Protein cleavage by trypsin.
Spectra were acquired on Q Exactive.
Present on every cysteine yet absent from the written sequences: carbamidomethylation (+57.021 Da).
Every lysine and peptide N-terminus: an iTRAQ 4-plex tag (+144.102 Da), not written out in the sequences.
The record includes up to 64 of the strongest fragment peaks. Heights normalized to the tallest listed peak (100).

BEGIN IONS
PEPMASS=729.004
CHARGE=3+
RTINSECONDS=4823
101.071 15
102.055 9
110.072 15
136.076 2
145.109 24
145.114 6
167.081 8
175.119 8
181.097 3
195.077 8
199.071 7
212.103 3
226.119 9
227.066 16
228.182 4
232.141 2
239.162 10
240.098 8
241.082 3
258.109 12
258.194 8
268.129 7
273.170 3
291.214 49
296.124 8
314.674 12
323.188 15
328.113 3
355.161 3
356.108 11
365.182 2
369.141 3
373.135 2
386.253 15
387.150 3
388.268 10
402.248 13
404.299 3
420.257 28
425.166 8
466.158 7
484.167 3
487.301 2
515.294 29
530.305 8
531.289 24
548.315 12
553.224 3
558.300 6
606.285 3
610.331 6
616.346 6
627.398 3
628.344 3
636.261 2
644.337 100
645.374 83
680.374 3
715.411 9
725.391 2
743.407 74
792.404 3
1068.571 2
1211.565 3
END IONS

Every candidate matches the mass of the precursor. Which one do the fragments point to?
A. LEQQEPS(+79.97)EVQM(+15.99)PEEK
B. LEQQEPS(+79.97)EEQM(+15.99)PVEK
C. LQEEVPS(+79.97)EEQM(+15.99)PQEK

Option C. Series b and y, matched ions: 4 for A, 4 for B and 11 for C.

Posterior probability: 0.99
Peak annotations: {"immonium Q": 101.071, "immonium E": 102.055, "whole tag": 145.109, "int. PQ": 226.119, "int. QE-H2O": 240.098, "int. QE": 258.109, "b1": 258.194, "y1": 291.214, "y4-NH3(2+)": 314.674, "y4(2+)": 323.188, "int. PQE": 355.161, "int. QEE-H2O": 369.141, "b2": 386.253, "int. QEE": 387.150, "y2-H2O": 402.248, "y2": 420.257, "a3": 487.301, "b3": 515.294, "y3-H2O": 530.305, "y3-NH3": 531.289, "y3": 548.315, "a4": 616.346, "y4-NH3": 628.344, "b4": 644.337, "y4": 645.374, "a5": 715.411, "b5-H2O": 725.391, "b5": 743.407, "y5": 792.404}